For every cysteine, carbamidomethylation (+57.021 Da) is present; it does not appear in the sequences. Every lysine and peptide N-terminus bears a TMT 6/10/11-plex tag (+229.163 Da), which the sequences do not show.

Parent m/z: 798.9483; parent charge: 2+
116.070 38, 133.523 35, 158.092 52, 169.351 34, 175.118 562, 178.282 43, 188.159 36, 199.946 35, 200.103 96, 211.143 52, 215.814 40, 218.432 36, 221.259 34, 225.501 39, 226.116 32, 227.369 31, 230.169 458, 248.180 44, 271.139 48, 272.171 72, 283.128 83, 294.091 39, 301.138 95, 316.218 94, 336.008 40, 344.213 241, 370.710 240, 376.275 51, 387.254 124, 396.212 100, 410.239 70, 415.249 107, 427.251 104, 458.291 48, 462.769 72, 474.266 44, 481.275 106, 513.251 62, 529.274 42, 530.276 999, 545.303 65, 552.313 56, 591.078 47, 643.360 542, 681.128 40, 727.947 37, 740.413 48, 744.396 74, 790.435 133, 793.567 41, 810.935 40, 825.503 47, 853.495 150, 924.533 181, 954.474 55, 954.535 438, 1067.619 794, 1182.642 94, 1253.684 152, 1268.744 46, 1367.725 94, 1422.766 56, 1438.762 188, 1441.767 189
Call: NADLPLAQAAIDR
Reliability: high, 99%
Next best: -
Modifications: only the fixed ones
Molecular formula: C66[13C]4H118N19[15N]O22
Theoretical neutral mass: 1595.8834 Da
Share of listed intensity explained: 73%
Cleavages seen: 10 of 12
Measured neutral mass: 1595.882 Da
Stretches of unproven order: A10-D12
Fragment matches:
  158.09 y1-NH3
  175.12 y1
  200.10 int AQ
  211.14 int LP
  230.17 intact tag
  271.14 int AQA
  316.22 a1
  344.21 b1
  387.25 a2
  410.24 int PLAQ
  415.25 b2
  474.27 y4
  481.28 int PLAQA
  513.25 b3-NH3
  530.28 b3
  545.30 y5
  552.31 int PLAQAA
  643.36 b4
  740.41 b5
  744.40 y7
  790.44 p-NH3^2
  825.50 a6
  853.50 b6
  924.53 b7
  954.54 y9
  1067.62 y10
  1182.64 y11
  1253.68 y12
  1422.77 b12

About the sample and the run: Proteins were cut into peptides with trypsin. Acquired on Orbitrap Fusion Lumos.